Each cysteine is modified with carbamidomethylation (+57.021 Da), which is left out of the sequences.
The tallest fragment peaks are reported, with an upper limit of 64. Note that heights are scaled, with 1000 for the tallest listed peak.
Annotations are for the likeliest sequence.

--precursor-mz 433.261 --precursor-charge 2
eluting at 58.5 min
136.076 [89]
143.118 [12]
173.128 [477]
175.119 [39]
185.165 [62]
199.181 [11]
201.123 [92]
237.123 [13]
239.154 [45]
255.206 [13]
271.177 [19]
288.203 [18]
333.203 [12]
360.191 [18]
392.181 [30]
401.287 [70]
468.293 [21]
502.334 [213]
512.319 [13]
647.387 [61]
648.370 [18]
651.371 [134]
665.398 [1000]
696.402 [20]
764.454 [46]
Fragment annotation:
ion	m/z
y5	665.398
a2	173.128
y4	502.334
b2	201.123
imm. Y	136.076
y3	401.287
y5-H2O	647.387
y1	175.119
y2-NH3	271.177
y5-NH3	648.370
y2	288.203
y5 2+	333.203
Proposed peptide: SIYTILR
Confidence: 95%
Mods: none
Cleavages seen: 5 of 6
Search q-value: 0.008
Neutral mass: 864.507 Da
Residues the ladder does not order: S1-I2

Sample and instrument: The digestion used trypsin. Acquired on Orbitrap Exploris 480.